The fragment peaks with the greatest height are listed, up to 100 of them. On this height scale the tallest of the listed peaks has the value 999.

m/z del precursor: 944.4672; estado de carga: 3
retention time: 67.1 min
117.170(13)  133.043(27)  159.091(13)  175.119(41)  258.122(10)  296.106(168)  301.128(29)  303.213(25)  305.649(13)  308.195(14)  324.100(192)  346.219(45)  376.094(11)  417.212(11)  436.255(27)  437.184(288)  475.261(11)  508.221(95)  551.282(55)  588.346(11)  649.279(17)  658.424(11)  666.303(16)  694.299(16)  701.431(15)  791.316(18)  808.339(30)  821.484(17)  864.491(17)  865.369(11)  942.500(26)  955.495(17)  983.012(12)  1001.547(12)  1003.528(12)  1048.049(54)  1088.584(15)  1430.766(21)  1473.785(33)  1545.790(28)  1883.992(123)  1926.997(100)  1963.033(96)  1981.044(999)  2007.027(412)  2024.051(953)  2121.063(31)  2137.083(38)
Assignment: C[Carbamidomethyl]YLAWNPPLQDGGASISHYIIEK[Carbamyl]R
Estimated probability: 90%
Elemental formula: C127H191N35O37S; Calculated monoisotopic mass: 2830.3861 Da; Precursor mass error: -2.2 ppm; Share of listed intensity explained: 64%; Precursor neutral mass: 2830.380 Da; Order not shown by the fragments: C1-Y2, P8-D11, G12-I16
Ion assignments:
  133.043 a1
  159.091 Imm-W
  175.119 y1
  258.122 internal AW
  296.106 a2
  301.128 internal WN
  308.195 internal PPL
  324.100 b2
  346.219 y2
  436.255 internal PPLQ
  437.184 b3
  475.261 y3
  508.221 b4
  551.282 internal PPLQD
  588.346 y4
  666.303 a5
  694.299 b5
  701.431 y5
  791.316 b6-NH3
  808.339 b6
  864.491 y6
  955.495 y17-NH3++
  1001.547 y7
  1003.528 y18-H2O++
  1088.584 y8
  1473.785 y13
  1926.997 y17
  2007.027 y18-NH3
  2024.051 y18
  2121.063 y19-NH3

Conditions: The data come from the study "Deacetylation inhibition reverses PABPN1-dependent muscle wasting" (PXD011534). Source species: Mus musculus. Conditions of this sample: genotype: PABPN1 knockdown (shRNA); extract: acetyl-lysine peptide enrichment. Digest: trypsin. The spectra were recorded on Q Exactive.